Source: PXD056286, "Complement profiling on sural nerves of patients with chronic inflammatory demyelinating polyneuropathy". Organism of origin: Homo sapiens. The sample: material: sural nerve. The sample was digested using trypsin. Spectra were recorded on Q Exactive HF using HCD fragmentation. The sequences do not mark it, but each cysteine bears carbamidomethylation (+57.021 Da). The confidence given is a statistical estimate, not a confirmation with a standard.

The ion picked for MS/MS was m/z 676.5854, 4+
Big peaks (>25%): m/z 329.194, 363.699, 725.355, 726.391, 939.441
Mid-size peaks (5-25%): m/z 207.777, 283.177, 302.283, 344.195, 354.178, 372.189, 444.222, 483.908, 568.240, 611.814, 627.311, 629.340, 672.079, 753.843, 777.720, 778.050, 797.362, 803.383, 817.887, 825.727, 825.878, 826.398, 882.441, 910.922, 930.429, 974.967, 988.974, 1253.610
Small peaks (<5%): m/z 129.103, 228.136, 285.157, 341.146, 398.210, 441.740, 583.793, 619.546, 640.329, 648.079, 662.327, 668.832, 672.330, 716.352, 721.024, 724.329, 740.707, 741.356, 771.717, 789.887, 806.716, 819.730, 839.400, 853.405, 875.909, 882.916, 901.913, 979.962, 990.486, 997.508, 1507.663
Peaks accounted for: no assignments
Putative peptide: unidentified
Precursor neutral mass: 2702.312 Da